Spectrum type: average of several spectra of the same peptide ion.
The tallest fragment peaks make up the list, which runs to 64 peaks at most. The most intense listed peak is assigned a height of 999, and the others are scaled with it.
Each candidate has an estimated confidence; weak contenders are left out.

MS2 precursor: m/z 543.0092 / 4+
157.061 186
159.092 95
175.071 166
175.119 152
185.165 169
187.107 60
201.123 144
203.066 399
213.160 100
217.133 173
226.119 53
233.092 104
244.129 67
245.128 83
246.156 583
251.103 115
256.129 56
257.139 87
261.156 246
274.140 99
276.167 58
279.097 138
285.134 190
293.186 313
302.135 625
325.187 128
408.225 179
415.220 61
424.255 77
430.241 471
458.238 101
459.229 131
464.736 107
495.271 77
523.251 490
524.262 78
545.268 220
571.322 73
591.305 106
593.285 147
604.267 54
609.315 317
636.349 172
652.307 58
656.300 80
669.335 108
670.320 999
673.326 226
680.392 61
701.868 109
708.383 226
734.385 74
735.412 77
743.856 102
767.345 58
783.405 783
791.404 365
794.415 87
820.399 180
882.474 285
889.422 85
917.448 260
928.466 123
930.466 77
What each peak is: 175.119 is y1 +R | 246.156 is y2 +A | 458.238 is y4 +PD | 571.322 is y5 +L | 734.385 is y6 +Y | 791.404 is y7 +G | 928.466 is y8 +H | 464.736 is y8^2+ | 743.856 is y13^2+ | 889.422 is y16^2+ +PGH | 593.285 is y16^3+ | 279.097 is b2 +YD | 251.103 is a2 | 159.092 is imm W
Peptide: YDLPGHSGDIWHGYLPDAR (secure, 99%)
Calculated mass: 2168.0076 Da
Explained intensity: 19%
Source protein: Glycogen debranching enzyme (glgX, P15067)
Taxon: Escherichia coli

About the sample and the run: The sample was obtained from Escherichia coli. Fragmentation = HCD.